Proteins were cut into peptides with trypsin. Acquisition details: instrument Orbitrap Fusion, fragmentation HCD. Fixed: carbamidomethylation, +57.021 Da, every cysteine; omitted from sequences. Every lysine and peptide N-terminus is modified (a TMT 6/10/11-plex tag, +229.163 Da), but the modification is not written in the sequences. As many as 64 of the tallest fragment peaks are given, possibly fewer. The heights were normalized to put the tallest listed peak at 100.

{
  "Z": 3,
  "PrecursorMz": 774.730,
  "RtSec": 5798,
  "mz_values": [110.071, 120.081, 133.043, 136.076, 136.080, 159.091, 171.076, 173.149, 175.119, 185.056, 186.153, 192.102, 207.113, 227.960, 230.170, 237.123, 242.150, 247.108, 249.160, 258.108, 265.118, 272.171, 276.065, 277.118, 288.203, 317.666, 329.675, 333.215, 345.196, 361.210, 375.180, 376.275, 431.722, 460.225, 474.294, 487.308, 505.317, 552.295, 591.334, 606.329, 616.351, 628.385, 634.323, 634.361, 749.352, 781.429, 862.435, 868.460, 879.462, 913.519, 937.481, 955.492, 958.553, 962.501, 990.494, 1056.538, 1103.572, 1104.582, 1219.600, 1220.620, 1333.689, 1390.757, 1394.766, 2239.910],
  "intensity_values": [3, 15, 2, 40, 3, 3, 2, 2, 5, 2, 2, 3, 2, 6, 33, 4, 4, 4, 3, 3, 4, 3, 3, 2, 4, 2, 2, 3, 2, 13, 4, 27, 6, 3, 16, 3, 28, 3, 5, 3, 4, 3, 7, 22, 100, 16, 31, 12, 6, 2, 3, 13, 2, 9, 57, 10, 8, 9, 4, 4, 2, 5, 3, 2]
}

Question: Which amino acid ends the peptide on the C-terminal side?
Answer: The residue is lysine (K).

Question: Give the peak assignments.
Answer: 376.275 [y1+ +K]; 505.317 [y2+ +E]; 634.361 [y3+ +E]; 781.429 [y4+ +F]; 868.460 [y5+ +S]; 955.492 [y6+ +S]; 1056.538 [y7+ +T]; 1219.600 [y8+ +Y]; 361.210 [b1+ +M]; 474.294 [b2+ +L]; 634.323 [b3+ +C]; 749.352 [b4+ +D]; 862.435 [b5+ +L]; 990.494 [b6+ +Q]; 1103.572 [b7+ +I]; 487.308 [y2-H2O+]; 616.351 [y3-H2O+]; 937.481 [y6-H2O+]; 333.215 [a1+]; 606.329 [a3+]; 962.501 [a6+]; 237.123 [internal YT-CO]; 242.150 [internal LQ]; 247.108 [internal YT-H2O]; 265.118 [internal YT]; 276.065 [internal CD]; 277.118 [internal FE]; 120.081 [imm(F)]; 133.043 [imm(C(cam))]; 136.076 [imm(Y)]; 230.170 [cleaved tag]; 1104.582 [b7+ iso1]

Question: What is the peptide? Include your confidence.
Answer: MLCDLQIYTSSFEEK
Confidence: 99%

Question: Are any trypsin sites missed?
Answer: No site was missed.